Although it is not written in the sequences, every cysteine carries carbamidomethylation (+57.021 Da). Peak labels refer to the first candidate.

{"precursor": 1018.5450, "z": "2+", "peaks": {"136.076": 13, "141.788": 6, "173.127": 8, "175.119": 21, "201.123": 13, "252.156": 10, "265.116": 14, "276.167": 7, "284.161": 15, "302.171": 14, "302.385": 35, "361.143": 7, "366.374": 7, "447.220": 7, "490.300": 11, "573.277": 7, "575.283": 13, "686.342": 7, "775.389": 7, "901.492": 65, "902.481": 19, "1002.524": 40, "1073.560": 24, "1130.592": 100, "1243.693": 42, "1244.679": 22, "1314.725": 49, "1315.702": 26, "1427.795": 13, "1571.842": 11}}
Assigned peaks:
y10: 1130.592
y7: 901.492
y12: 1314.725
y11: 1243.693
y8: 1002.524
y9: 1073.560
y1: 175.119
b3-H2O: 284.161
TY internal: 265.116
b3: 302.171
y13: 1427.795
b2: 201.123
immonium Y: 136.076
y4: 490.300
y15: 1571.842
a2: 173.127
b8-H2O: 775.389
y2: 276.167
b4-H2O: 447.220
Best match: SLTYGSLALGATPWQTLTR (very high)
Mass error: +0.8 ppm | Share of listed intensity explained: 75% | Bonds covered: 13 of 18 | Observed mass: 2035.075 Da | Residues the ladder does not order: S1-L2, G5-S6, P13-Q15, T16-L17

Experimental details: The proteins were cleaved with trypsin. The peptides were measured on Orbitrap Fusion. These are deconvoluted peaks, so an ion of higher charge, the precursor included, can appear at its 1+ m/z.